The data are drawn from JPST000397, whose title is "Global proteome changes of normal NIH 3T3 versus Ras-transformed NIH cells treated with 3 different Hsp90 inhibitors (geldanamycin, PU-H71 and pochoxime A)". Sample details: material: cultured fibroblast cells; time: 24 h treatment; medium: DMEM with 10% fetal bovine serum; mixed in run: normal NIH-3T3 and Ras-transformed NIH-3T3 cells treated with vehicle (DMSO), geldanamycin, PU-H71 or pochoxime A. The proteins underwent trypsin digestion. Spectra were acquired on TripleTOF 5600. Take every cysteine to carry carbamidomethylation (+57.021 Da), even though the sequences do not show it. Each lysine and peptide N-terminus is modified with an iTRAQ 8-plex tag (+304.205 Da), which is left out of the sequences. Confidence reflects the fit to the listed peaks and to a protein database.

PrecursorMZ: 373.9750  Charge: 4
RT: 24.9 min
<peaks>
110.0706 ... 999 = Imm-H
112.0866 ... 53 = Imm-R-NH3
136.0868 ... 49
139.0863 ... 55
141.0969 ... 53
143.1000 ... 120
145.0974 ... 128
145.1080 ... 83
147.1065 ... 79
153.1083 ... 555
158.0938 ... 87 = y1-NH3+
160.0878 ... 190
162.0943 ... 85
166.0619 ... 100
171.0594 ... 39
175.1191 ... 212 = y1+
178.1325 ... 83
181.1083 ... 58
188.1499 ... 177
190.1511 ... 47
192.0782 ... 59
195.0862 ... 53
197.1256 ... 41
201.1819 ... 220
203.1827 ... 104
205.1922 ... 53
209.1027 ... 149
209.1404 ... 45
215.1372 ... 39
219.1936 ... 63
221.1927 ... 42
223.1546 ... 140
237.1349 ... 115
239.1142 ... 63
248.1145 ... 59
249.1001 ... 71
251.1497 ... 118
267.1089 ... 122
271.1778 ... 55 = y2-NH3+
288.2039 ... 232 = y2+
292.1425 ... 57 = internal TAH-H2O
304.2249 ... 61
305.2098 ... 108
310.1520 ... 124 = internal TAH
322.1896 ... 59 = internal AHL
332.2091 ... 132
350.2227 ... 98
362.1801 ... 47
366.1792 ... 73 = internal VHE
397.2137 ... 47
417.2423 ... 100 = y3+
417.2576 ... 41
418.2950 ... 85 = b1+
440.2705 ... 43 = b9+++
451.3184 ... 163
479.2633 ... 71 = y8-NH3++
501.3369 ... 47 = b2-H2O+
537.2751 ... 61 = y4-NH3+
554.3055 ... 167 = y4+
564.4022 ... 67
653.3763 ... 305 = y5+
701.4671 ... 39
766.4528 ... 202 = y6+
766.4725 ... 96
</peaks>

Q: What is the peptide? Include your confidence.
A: ITAHLVHELR
ID confidence: confident

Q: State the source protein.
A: 3-ketoacyl-CoA thiolase, mitochondrial (Acaa2, Q8BWT1), residues 361 to 370.

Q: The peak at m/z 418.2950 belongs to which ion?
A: Peak at m/z 418.2950, assigned b1+: the first residue (I), charge 1+.

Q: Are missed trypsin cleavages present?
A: No, none.